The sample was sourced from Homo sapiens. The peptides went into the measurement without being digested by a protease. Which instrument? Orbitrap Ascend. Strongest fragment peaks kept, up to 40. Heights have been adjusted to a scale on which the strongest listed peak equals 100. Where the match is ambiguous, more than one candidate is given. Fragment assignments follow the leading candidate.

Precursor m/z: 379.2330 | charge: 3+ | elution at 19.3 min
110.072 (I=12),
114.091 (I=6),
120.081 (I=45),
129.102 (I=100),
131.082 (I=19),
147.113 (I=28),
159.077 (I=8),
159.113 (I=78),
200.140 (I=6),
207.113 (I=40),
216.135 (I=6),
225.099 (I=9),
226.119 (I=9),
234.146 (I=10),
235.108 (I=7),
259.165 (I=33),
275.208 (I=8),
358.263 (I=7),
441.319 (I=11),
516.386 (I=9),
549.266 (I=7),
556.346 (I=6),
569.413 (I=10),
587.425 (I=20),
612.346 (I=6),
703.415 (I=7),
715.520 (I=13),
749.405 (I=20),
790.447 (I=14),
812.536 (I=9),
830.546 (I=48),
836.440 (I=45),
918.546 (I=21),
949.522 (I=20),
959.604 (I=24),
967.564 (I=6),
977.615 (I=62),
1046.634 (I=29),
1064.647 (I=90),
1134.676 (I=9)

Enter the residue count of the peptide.
Number of residues: 10.

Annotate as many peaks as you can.
y1 = 147.11 | y2 = 275.21 | y4 = 516.39 | y5 = 587.43 | y6 = 715.52 | y6^2 = 358.26 | y7 = 830.55 | y8 = 977.62 | y9 = 1064.65 | b2 = 159.08 | b5 = 549.27 | y1-H2O = 129.10 | y7-H2O = 812.54 | y8-H2O = 959.60 | y9-H2O = 1046.63 | a2 = 131.08 | KA internal = 200.14 | SF-CO internal = 207.11 | SF internal = 235.11 | KAKL internal = 441.32 | Imm-F = 120.08

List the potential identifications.
ASFDKAKLKK, very strong